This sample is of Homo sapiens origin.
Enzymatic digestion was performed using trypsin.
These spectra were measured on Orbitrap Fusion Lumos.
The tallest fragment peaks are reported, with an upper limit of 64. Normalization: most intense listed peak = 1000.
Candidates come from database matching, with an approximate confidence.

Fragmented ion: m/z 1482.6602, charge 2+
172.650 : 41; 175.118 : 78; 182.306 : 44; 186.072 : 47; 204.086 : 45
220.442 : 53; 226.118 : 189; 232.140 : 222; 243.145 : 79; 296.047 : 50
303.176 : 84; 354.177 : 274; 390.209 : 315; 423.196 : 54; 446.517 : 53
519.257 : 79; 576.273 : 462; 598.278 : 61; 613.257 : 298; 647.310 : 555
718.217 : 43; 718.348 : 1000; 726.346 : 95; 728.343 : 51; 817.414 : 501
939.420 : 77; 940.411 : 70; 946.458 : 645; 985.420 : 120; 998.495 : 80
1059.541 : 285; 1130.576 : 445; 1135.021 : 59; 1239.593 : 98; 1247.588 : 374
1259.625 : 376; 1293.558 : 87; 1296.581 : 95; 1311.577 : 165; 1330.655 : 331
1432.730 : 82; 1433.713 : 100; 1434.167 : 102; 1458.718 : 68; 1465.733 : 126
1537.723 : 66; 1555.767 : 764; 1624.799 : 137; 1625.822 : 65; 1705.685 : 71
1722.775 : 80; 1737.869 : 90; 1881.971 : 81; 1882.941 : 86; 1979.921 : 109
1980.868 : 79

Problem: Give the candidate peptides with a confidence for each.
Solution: VSGEPQQSGDGSLS(ph)PQAEAIEVAAGESAGR (confidence 98%)

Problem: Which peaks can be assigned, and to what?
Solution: y1 +R (175.118), y2 +G (232.140), y3 +A (303.176), y4 +S (390.209), y5 +E (519.257), y6 +G (576.273), y7 +A (647.310), y8 +A (718.348), y9 +V (817.414), y10 +E (946.458), y11 +I (1059.541), y12 +A (1130.576), y13 +E (1259.625), y14 +A (1330.655), y15 +Q (1458.718), y16 +P (1555.767), y17 +S(ph) (1722.775), y20 +GSL (1979.921), y26²⁺ (1296.581), b6 (598.278), b7 +Q (726.346), b10 +SGD (985.420), b17 (1705.685), y17-H3PO4 (1624.799), y18-H3PO4 (1737.869), y26-H3PO4²⁺ (1247.588), b3-H2O (226.118), b14-H3PO4 (1311.577), internal PQQ (354.177), internal PQQSGD (613.257)

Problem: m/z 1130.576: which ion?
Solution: What appears at m/z 1130.576 is y12, namely the last 12 residues (AIEVAAGESAGR), charge 1+.

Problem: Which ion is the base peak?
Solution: It is y8 at m/z 718.348: the last 8 residues (AAGESAGR), charge 1+.

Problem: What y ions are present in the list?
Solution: y1, y2, y3, y4, y5, y6, y7, y8, y9, y10, y11, y12, y13, y14, y15, y16, y17, y20 and y26.